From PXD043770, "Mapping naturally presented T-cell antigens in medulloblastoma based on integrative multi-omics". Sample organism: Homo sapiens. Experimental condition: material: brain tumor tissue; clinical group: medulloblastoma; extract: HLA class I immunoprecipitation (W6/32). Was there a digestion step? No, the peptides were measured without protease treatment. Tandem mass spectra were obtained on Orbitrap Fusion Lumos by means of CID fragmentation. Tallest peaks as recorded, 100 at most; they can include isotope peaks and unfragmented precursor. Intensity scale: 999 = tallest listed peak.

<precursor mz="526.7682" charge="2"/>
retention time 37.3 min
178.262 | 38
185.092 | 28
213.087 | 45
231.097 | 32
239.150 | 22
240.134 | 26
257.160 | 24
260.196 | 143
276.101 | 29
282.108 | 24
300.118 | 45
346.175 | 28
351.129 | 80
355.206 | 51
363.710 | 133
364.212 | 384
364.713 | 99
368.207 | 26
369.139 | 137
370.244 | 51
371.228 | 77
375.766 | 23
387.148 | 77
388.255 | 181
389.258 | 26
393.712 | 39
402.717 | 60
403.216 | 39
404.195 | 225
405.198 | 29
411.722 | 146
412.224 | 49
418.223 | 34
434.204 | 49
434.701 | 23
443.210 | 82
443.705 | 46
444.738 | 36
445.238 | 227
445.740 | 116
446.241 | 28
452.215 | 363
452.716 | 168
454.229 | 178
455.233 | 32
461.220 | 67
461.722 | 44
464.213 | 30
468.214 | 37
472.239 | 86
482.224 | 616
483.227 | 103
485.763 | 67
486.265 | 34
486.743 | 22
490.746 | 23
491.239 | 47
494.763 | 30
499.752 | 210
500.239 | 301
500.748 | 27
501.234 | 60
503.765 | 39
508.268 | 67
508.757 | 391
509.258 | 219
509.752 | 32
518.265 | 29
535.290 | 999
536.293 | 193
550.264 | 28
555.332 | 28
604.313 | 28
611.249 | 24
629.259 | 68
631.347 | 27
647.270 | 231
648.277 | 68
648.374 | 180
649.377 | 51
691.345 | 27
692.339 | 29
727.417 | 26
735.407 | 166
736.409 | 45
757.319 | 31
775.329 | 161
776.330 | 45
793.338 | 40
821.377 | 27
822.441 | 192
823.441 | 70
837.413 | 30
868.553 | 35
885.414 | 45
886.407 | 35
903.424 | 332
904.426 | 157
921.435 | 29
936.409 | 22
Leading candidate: ETSSIM(ox)QKL (confidence 99%)
Explained intensity: 53%
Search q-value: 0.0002
Organism: Homo sapiens
Neutral mass: 1051.522 Da
Order not shown by the fragments: E1-T2
Fragment matches: 213.087 = b2-H2O; 231.097 = b2; 257.160 = internal QK; 260.196 = y2; 276.101 = internal M(ox)Q; 300.118 = b3-H2O; 368.207 = y6++; 370.244 = y3-H2O; 371.228 = y3-NH3; 387.148 = b4-H2O; 388.255 = y3; 389.258 = y3 13C; 402.717 = y7-H2O++; 403.216 = y7-H2O++ 13C; 404.195 = internal M(ox)QK; 405.198 = internal M(ox)QK 13C; 411.722 = y7++; 412.224 = y7++ 13C; 452.215 = b8-H2O++; 452.716 = b8-H2O++ 13C; 461.220 = b8++; 461.722 = b8++ 13C; 500.239 = b5-H2O; 518.265 = y4-NH3; 535.290 = y4; 536.293 = y4 13C; 631.347 = y5-NH3; 647.270 = b6-H2O; 648.277 = b6-H2O 13C; 648.374 = y5; 649.377 = y5 13C; 735.407 = y6; 736.409 = y6 13C; 775.329 = b7-H2O; 776.330 = b7-H2O 13C; 793.338 = b7; 822.441 = y7; 823.441 = y7 13C; 903.424 = b8-H2O; 904.426 = b8-H2O 13C; 921.435 = b8